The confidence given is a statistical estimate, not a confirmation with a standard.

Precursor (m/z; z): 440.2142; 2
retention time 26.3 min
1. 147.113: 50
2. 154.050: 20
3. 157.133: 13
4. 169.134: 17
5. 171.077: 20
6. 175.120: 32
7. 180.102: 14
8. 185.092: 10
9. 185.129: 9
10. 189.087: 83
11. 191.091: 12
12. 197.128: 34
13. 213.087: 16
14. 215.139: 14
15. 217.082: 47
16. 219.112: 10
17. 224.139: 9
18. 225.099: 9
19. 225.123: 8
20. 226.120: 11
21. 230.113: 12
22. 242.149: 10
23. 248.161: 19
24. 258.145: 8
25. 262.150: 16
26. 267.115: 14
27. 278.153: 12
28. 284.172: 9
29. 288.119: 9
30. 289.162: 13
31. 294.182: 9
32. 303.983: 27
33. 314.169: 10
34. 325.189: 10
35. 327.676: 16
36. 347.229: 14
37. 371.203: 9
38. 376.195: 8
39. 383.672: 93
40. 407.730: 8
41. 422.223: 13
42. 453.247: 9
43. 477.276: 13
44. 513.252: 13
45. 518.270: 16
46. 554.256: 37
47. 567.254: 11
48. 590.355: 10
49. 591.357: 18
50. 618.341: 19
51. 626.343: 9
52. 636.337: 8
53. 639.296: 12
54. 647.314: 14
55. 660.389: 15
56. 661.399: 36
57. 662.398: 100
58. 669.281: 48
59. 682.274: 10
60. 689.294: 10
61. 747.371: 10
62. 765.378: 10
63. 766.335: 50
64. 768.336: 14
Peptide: IPDYESR - probable, 95%
Mods: none
Error: +0.5 ppm
Explained intensity: 22%
Cleavages seen: 5 of 6
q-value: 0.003
Interpreted peaks:
y6^2 383.672
y6 766.335
y5 669.281
y4 554.256
y1 175.120
y2 262.150

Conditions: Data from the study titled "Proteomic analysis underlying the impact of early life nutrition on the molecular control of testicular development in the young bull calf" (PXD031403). This one is from Bos taurus. Sample conditions: material: testes parenchyma. Peptides were produced with trypsin as the protease. Measured on Q Exactive (HCD).